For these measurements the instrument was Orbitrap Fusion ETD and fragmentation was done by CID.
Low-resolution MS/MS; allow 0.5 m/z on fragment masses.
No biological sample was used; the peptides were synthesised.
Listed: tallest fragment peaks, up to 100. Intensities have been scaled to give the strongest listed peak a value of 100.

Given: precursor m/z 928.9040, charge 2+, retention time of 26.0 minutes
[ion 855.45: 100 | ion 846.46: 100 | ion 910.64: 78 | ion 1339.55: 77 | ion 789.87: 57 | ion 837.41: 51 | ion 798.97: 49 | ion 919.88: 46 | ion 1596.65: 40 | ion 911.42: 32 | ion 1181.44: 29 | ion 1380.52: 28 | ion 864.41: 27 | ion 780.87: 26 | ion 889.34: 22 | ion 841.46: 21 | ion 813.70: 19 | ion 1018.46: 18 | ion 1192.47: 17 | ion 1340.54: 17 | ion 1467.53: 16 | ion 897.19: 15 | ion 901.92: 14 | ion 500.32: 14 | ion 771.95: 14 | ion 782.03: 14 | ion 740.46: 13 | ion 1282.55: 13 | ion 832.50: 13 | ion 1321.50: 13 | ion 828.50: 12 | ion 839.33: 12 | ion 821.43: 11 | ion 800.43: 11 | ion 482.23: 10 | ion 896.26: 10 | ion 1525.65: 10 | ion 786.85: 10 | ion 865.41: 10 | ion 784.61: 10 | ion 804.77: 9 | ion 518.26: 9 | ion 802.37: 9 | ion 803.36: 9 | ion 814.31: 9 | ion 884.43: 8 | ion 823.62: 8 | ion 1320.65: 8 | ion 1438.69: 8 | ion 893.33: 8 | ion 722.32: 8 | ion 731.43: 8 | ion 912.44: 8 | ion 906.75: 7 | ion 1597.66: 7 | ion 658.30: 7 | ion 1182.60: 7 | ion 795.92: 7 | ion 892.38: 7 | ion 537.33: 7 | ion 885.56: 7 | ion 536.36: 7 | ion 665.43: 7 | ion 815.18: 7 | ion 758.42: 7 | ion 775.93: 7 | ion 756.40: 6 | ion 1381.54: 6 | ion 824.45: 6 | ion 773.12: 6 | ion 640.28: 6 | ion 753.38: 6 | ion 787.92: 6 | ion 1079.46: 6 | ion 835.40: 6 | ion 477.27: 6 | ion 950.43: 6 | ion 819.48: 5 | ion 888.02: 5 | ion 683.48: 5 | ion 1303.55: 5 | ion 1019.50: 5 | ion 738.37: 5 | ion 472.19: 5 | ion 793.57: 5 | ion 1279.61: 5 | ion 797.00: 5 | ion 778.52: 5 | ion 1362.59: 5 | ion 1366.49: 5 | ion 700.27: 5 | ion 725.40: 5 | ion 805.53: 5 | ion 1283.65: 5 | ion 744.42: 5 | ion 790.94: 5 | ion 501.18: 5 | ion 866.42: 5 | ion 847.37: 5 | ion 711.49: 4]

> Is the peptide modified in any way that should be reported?
No, nothing to report.

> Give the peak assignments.
477.27 = y4; 518.26 = b5; 658.30 = b7-H2O; 798.97 = b15(2+); 802.37 = y7; 814.31 = y15(2+); 839.33 = b8; 855.45 = b16(2+); 889.34 = y8; 919.88 = prec-H2O(2+); 950.43 = b9-H2O; 1018.46 = y9; 1019.50 = y9+i; 1181.44 = y10; 1182.60 = y10+i; 1192.47 = b11; 1279.61 = b12; 1282.55 = y11; 1283.65 = y11+i; 1321.50 = y12-H2O; 1339.55 = y12; 1340.54 = y12+i; 1362.59 = b13-H2O; 1380.52 = b13; 1381.54 = b13+i; 1438.69 = y13; 1467.53 = b14; 1525.65 = y14; 1596.65 = b15; 1597.66 = b15+i

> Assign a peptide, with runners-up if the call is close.
TETSVGTYESHSTSELE (firm, 99%)

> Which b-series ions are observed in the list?
b5, b8, b11, b12, b13, b14, b15 and b16.